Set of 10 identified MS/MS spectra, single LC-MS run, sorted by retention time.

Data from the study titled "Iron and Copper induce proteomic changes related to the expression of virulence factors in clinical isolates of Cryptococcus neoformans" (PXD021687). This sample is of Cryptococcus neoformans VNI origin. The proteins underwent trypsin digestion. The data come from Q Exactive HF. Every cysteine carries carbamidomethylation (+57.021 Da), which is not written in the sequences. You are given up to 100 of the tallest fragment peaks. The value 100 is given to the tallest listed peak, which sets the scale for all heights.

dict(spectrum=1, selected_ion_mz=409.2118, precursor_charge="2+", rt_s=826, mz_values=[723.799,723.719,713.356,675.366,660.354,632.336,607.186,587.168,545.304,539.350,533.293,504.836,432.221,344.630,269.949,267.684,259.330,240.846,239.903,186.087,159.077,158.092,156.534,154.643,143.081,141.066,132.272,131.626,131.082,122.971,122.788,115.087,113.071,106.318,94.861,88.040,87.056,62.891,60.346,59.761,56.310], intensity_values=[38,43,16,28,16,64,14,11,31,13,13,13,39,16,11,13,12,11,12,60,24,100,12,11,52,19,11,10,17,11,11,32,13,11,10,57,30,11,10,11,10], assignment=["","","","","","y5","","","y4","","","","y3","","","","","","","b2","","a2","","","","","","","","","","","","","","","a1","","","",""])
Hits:
  NASIQER, probability 85%

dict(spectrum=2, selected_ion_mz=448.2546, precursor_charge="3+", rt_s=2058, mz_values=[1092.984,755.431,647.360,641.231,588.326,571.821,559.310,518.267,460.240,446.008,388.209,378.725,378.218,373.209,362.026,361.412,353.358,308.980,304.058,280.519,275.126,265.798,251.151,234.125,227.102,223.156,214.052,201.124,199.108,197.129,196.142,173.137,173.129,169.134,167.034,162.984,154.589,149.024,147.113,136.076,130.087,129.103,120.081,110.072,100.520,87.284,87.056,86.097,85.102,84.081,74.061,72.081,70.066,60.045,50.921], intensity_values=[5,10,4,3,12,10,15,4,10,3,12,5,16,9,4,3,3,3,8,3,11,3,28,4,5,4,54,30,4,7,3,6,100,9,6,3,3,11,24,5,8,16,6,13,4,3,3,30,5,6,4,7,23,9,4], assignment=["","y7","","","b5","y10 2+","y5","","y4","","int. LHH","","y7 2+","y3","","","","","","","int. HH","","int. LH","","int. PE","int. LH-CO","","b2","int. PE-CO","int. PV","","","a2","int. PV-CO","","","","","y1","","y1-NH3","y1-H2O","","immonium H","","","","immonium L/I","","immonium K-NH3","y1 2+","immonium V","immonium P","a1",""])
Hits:
  SLLHHPVVSPEK, probability 99%

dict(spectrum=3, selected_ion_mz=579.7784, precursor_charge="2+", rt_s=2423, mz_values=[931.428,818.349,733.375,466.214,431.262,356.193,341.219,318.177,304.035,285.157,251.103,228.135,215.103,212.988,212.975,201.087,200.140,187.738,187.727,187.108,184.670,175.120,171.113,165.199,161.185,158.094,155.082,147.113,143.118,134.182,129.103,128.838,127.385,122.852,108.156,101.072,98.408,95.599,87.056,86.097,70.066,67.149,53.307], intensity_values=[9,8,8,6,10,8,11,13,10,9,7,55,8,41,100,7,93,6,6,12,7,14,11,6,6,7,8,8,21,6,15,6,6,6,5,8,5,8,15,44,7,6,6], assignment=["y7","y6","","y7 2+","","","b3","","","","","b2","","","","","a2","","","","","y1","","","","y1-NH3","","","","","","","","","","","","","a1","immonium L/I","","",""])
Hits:
  NILCNMTHR, probability 90%

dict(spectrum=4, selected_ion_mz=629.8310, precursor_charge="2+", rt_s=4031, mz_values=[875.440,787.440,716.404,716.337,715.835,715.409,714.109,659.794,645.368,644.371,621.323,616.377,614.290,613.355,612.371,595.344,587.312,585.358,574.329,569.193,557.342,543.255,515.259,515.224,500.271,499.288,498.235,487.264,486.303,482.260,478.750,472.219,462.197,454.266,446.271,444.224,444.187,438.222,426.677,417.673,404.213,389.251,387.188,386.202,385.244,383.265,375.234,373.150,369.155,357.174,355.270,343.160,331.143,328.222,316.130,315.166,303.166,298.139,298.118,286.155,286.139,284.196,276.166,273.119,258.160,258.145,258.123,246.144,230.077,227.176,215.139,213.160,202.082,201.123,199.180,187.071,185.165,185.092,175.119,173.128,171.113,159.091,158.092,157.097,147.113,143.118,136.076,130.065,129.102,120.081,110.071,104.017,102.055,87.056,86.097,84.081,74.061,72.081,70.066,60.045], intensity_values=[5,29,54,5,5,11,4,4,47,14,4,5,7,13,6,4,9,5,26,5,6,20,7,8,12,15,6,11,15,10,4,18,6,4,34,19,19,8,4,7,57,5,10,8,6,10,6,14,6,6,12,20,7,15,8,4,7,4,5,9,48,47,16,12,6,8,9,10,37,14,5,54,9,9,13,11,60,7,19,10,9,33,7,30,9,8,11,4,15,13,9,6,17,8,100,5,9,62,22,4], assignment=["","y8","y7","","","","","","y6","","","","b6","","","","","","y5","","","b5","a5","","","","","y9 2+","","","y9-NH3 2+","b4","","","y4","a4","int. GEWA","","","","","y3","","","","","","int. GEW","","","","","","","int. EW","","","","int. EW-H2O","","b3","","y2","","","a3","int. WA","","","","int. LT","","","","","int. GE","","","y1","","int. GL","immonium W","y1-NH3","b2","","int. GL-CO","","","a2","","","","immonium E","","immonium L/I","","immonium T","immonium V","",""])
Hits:
  VGEWAAAQGLTR, probability 99%
Further peaks fit a co-eluting peptide: VLAVCASAPTLR [z=2] - b2 213.160, b3 284.196, b4 383.265, y4 486.303, y5 557.342, y6 644.371, y7 715.409, y8 875.440

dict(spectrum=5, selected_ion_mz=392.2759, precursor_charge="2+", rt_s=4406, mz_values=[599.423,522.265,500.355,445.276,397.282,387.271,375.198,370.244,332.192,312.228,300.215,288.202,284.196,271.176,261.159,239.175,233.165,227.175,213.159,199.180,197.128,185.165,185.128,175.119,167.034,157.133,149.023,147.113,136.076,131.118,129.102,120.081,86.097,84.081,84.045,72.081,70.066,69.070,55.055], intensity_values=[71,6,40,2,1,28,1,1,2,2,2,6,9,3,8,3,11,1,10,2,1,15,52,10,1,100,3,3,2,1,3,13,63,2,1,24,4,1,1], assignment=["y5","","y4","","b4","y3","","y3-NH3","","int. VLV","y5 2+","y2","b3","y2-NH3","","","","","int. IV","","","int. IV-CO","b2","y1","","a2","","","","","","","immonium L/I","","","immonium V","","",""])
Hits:
  AIVLVLR, probability 99%

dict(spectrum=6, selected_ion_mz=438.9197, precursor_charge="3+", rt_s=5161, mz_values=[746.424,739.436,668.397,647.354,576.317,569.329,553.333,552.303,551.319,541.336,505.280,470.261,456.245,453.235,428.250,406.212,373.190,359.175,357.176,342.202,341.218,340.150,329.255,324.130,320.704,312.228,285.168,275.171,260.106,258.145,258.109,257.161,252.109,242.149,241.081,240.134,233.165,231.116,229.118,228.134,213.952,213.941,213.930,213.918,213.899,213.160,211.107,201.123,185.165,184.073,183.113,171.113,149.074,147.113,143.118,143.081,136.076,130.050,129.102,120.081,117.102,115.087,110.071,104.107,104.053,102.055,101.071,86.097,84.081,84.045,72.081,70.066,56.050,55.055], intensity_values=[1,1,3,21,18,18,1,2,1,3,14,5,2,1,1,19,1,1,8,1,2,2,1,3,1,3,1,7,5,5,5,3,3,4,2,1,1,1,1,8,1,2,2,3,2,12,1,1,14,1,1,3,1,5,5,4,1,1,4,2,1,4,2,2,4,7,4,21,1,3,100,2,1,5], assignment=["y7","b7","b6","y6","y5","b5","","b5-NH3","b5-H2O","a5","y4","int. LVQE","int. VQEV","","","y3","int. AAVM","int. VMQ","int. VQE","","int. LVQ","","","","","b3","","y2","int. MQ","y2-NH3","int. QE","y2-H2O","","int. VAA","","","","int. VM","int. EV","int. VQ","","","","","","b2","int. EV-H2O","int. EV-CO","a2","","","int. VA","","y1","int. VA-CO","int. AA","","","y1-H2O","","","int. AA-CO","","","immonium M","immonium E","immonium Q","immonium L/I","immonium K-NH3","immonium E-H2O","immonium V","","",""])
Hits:
  VLVQEVAAVMQK, probability 99%

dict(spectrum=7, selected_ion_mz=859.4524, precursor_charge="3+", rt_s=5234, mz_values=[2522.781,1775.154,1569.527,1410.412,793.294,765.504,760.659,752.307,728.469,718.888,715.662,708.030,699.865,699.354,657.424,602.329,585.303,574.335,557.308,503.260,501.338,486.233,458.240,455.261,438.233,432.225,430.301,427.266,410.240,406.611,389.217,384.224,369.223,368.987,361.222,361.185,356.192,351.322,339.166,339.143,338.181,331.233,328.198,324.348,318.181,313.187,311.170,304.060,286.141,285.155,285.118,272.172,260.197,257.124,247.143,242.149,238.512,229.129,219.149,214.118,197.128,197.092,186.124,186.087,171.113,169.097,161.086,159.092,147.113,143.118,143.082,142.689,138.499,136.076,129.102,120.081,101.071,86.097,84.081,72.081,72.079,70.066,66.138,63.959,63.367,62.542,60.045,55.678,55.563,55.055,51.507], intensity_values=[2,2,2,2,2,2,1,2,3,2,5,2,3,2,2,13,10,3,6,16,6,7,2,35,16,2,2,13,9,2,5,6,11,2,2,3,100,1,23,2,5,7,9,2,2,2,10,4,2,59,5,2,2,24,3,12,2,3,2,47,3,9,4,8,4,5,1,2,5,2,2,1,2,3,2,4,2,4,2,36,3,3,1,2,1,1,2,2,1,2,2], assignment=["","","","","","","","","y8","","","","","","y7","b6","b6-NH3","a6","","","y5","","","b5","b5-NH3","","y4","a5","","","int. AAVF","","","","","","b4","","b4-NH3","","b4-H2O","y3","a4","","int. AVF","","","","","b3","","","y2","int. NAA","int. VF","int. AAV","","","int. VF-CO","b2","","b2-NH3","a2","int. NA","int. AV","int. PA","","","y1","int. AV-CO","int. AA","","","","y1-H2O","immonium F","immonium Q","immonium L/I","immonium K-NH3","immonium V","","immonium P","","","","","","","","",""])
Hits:
  VNAAVFPACQGGPHNNTIAGVAVALK, probability 90%

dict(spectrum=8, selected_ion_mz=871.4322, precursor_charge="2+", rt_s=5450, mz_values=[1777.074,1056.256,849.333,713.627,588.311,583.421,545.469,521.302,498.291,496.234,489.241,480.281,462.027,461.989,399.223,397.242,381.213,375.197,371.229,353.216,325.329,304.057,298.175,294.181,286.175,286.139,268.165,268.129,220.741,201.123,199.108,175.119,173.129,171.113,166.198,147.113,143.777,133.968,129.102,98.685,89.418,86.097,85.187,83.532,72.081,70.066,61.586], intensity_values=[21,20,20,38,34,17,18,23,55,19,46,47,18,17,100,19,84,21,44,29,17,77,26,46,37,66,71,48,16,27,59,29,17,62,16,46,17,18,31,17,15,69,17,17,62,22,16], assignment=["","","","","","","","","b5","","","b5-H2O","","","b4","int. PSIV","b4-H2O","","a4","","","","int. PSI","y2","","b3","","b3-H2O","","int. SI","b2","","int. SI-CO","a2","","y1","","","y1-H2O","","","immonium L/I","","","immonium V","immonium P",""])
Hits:
  TPSIVTEYVNNTEFK, probability 90%

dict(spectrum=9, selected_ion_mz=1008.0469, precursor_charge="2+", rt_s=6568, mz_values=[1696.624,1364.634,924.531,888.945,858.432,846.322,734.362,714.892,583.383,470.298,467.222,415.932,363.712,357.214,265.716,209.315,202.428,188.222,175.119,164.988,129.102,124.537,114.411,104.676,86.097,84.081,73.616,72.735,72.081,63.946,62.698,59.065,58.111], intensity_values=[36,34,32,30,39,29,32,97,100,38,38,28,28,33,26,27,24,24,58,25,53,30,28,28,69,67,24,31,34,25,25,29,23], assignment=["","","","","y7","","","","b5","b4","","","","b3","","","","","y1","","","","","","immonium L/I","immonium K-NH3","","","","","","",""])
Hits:
  KLDILSSWTLPEENTIR, probability 90%

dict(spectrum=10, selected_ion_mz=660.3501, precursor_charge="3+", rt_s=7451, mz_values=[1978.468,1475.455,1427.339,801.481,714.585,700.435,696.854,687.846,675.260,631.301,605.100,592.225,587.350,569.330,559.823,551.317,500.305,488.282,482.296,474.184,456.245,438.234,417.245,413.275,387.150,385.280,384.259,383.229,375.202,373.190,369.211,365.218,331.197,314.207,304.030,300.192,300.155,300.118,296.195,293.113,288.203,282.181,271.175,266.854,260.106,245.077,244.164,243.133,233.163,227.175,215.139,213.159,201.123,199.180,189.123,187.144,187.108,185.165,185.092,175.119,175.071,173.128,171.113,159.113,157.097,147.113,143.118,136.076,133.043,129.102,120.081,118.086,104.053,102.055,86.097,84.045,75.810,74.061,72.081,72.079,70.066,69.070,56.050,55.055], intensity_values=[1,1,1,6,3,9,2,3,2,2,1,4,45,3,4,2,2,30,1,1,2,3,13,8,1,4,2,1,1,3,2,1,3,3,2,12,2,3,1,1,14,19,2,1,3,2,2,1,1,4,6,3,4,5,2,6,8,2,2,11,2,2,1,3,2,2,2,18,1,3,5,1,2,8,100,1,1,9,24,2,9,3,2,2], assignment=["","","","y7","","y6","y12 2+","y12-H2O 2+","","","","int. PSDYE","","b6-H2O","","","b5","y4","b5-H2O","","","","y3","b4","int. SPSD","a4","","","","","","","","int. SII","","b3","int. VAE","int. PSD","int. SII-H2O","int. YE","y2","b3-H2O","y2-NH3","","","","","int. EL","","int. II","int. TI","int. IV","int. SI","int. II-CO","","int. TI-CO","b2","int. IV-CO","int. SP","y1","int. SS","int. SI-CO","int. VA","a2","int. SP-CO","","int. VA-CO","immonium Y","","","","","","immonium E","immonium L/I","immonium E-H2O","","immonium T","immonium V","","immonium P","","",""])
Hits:
  VSIISSPSDYETIVAELR, probability 99%